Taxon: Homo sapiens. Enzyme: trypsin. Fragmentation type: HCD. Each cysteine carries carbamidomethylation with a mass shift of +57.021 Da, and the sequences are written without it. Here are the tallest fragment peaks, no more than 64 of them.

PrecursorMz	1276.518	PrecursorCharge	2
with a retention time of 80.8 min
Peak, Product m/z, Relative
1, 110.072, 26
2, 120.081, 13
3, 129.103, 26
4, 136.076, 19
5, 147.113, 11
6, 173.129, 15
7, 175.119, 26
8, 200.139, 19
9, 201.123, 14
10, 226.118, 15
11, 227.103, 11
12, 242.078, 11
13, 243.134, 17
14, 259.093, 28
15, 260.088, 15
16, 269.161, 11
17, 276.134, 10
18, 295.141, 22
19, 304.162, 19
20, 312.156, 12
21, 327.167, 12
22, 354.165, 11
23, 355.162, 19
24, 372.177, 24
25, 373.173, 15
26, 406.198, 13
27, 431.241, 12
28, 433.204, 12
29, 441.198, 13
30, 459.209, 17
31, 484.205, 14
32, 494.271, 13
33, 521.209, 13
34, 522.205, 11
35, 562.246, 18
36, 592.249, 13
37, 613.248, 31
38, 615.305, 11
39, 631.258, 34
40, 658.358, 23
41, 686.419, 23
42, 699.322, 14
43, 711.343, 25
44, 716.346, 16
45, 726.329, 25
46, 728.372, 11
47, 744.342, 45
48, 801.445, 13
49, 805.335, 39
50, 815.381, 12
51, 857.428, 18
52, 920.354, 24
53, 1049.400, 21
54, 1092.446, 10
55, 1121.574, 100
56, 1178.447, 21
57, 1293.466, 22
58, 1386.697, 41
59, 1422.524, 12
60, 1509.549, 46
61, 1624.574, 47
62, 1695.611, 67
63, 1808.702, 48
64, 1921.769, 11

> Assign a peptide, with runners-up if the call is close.
GDSIEEILADSEDEEDNEEEER
ID confidence: firm, 99%
Other contenders: none close

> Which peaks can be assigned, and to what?
173.129 int. SI-28
175.119 y(1)
201.123 int. SI
242.078 b(3)-18
243.134 int. IE
259.093 int. EE
260.088 b(3)
304.162 y(2)
354.165 int. IEE-18
355.162 b(4)-18
372.177 int. IEE
373.173 b(4)
433.204 y(3)
459.209 int. SIEE
484.205 b(5)-18
562.246 y(4)
613.248 b(6)-18
631.258 b(6)
716.346 a(7)
726.329 b(7)-18
744.342 b(7)
805.335 y(6)
857.428 b(8)
920.354 y(7)
1049.400 y(8)
1178.447 y(9)
1293.466 y(10)
1422.524 y(11)
1509.549 y(12)
1624.574 y(13)
1695.611 y(14)
1808.702 y(15)
1921.769 y(16)

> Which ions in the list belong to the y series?
y1, y2, y3, y4, y6, y7, y8, y9, y10, y11, y12, y13, y14, y15 and y16.

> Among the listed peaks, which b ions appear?
b3, b4, b6, b7 and b8.

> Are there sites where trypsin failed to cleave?
No site was missed.